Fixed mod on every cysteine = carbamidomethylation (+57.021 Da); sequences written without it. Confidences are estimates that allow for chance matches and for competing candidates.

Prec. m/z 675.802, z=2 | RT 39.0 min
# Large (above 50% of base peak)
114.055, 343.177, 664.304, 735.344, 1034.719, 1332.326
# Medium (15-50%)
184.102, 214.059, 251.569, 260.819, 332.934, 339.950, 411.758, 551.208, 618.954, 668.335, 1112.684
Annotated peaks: 664.304 (y6), 735.344 (y7), 114.055 (b1)
Candidates, best first:
  (+42.01)-AETNGTAGMEATR, probable
PTMs: acetylation on the N-terminus | Calculated monoisotopic mass: 1349.5881 Da | Share of listed intensity explained: 28% | Order taken from the database: E2-T6, G8-R13

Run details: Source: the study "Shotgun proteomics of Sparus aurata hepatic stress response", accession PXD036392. The sample comes from Sparus aurata. Digestion of the proteins employed trypsin. Run on Q Exactive.